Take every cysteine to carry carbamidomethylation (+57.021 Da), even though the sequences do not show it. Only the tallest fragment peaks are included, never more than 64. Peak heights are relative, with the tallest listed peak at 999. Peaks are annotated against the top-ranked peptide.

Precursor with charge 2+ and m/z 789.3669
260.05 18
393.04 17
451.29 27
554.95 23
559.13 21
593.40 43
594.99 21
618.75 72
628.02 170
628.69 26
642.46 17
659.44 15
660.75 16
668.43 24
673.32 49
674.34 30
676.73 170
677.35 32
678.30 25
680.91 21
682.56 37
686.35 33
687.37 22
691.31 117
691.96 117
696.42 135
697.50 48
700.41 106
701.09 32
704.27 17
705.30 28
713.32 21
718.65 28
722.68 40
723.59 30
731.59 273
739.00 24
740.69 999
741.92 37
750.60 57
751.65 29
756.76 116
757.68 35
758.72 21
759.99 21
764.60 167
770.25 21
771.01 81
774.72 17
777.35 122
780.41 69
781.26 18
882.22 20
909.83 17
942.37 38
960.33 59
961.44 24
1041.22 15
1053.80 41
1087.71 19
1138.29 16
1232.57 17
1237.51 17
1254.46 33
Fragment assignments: -
Putative peptide: no peptide assigned
Observed mass: 1576.719 Da

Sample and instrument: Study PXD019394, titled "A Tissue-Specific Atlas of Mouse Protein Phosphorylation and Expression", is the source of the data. The sample was sourced from Mus musculus. Conditions of this sample: run type: fraction series; material: testis; extract: phosphopeptides, SCX-IMAC enrichment; fraction: 11. The digest was prepared with trypsin. Which instrument and fragmentation? LTQ Orbitrap and CID. Fragment m/z values are accurate only to about 0.5.